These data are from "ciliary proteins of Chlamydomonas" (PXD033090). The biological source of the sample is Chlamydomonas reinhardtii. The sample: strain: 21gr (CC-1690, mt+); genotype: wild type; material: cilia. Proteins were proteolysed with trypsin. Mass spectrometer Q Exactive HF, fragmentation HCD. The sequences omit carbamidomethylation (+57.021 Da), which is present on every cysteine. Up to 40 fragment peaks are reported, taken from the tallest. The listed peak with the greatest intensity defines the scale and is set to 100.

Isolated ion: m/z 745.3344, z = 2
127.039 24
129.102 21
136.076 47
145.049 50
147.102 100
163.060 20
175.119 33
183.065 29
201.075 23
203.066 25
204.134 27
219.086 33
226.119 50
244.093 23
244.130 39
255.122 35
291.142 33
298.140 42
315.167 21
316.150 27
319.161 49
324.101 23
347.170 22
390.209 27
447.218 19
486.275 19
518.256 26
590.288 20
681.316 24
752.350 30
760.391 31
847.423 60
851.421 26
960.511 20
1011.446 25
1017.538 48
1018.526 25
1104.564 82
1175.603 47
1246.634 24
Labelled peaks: 319.161 = y3, 136.076 = imm(Y), 298.140 = b3-H2O, 752.350 = y7, 316.150 = b3, 204.134 = y2, 851.421 = y8, 518.256 = y5, 1011.446 = y9, 203.066 = b2, 681.316 = y6, 129.102 = y1-H2O, 447.218 = y4
Proposed sequence: DSIYCVAYAQN(deam)GK (98%)
Monoisotopic mass: 1488.6555 Da
Precursor error: -0.8 ppm
Matched intensity: 29%
Cleavages seen: 10 of 12
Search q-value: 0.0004
From protein: Intraflagellar transport protein 122 homolog (IFT122, H9CTG6)
Location: 60-72
Protein's organism: Chlamydomonas reinhardtii